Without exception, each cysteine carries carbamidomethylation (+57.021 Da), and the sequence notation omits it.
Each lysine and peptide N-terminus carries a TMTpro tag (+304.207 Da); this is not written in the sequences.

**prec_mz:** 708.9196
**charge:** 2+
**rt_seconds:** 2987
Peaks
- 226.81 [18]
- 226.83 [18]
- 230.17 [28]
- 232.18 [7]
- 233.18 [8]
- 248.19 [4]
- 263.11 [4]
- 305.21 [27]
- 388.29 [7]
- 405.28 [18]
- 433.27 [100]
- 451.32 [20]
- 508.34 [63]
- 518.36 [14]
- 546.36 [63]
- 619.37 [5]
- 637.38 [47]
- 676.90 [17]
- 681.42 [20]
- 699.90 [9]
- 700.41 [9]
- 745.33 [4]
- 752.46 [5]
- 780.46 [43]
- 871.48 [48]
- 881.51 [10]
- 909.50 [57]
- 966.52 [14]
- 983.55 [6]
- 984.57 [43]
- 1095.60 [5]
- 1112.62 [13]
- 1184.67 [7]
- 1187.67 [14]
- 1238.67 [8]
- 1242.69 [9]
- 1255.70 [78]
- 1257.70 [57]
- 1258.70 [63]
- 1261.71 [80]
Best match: QLYAEGK
Posterior probability: 0.98
Cleavages seen: 5 of 6 | Species: Bdellovibrio bacteriovorus
Peak labels: y1 (451.32) | y2 (508.34) | y3 (637.38) | y5 (871.48) | y6 (984.57) | b1 (433.27) | b2 (546.36) | b4 (780.46) | b5 (909.50) | b6 (966.52) | y3-H2O (619.37) | a1 (405.28) | a2 (518.36) | a3 (681.42) | a4 (752.46) | a5 (881.51) | p-NH3(2+) (700.41) | whole tag (305.21)

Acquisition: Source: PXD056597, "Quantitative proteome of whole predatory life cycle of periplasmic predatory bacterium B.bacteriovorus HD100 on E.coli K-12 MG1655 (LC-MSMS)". Organism of origin: Bdellovibrio bacteriovorus HD100. Conditions of this sample: strain: HD100 and K-12 MG1655; material: cell pellet; genotype: wild type; medium: Ca/HEPES buffer. Proteins were cut into peptides with trypsin. Instrument used: Orbitrap Fusion Lumos.